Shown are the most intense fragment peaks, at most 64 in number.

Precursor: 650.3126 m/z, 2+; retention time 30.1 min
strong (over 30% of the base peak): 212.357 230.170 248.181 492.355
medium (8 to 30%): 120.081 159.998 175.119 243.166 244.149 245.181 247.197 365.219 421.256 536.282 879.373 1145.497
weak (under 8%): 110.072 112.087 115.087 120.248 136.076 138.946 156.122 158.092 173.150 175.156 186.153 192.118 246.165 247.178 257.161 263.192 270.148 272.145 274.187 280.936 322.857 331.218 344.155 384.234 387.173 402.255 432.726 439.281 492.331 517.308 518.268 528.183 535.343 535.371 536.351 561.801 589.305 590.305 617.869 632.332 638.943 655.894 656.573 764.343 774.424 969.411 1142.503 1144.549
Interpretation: [TMT6plex]-TAC[Carbamidomethyl]SDDFVR - 0.99
Modifications: a TMT 6/10/11-plex tag on the N-terminus and carbamidomethylation on C3; Chemical formula: C51[13C]4H87N14[15N]O19S; Precursor mass error: -1.6 ppm; Bond coverage: 6 of 8; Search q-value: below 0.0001; Taxon: Synechococcus elongatus; Neutral mass: 1298.611 Da; Order taken from the database: C3-D5
Fragment ions:
175.12,y1
274.19,y2
421.26,y3
536.28,y4
969.41,y8
331.22,b1
402.26,b2
764.34,b5
879.37,b6
158.09,y1-NH3
257.16,y2-NH3
518.27,y4-H2O
112.09,immonium R-NH3
120.08,immonium F
230.17,tag ion

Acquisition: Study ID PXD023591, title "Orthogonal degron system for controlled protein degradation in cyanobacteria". Sample species: Synechococcus elongatus PCC 7942 = FACHB-805. Sample details: strain: PCC 7942; method: TMT labelling, nanoLC-MS/MS Q Exactive HF-X, HCD DDA; mixed conditions: uninduced, 2 h induced, 4 h induced degron system (3 replicates each). Protease for the digest: trypsin.